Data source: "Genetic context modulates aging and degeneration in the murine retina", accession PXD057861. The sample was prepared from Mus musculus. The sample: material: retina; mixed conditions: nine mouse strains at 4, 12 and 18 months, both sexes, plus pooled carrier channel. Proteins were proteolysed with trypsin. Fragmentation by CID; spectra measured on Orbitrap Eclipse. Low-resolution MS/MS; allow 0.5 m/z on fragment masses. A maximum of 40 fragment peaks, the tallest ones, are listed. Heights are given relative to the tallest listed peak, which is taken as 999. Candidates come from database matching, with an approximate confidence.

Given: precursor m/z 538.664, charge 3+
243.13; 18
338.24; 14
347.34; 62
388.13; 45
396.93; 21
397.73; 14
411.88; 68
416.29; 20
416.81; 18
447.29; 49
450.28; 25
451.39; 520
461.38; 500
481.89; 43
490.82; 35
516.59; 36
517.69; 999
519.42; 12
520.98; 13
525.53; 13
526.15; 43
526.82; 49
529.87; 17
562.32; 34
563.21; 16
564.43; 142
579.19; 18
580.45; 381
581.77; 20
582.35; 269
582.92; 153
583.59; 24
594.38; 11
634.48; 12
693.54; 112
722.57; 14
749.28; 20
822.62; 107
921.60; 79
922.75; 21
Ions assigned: y1 451.39; y2 580.45; y4++ 396.93; b5 822.62; b5++ 411.88; b7++ 517.69; y5++ or b6++ 461.38; b8++ or y8++ 582.35; y3 or b4 693.54
Assignment: (tmtpro)-FAAVEVLEK(tmtpro) - 0.99
PTMs: a TMTpro tag on the N-terminus and a TMTpro tag on K9 | Molecular formula: C63[13C]14H126N12[15N]4O20 | Matched intensity: 73% | Cleavages seen: 3 of 8 | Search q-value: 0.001 | From protein: Vesicular inhibitory amino acid transporter (Slc32a1, O35633) | Residues: 399-407 | Taxon: Mus musculus